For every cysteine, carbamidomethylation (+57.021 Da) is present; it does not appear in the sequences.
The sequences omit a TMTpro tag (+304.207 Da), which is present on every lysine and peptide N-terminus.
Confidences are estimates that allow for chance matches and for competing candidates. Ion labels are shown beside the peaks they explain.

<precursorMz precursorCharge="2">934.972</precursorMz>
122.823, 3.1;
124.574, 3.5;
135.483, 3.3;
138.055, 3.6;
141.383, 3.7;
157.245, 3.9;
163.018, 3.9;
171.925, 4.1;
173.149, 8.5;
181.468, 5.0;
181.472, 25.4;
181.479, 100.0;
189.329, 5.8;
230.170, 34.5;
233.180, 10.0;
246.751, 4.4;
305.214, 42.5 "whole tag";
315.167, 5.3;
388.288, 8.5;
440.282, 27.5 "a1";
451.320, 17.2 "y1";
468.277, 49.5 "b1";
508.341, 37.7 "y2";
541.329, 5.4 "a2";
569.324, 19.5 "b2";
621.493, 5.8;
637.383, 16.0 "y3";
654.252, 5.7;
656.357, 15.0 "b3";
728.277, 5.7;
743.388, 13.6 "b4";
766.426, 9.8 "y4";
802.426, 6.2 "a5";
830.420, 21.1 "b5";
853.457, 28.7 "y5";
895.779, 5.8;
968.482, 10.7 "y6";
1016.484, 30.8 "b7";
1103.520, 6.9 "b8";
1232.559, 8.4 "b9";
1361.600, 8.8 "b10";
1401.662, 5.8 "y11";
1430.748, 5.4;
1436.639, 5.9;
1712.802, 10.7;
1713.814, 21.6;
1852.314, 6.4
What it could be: {"YTSSSADSEEGK": "99%"}
Mods: only the fixed ones
Calculated mass: 1867.9296 Da
Explained intensity: 55%
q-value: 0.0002
Observed mass: 1867.929 Da

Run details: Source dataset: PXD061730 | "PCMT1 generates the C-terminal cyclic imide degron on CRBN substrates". The study's record names Homo sapiens and Mus musculus. Recorded for this sample: run type: fraction series; material: hippocampus; tmt channels: wild type and Crbn knockout mice (4 each); fraction: 10. The protein sample was treated with trypsin for digestion. Precursors were fragmented using HCD; instrument: Orbitrap Eclipse.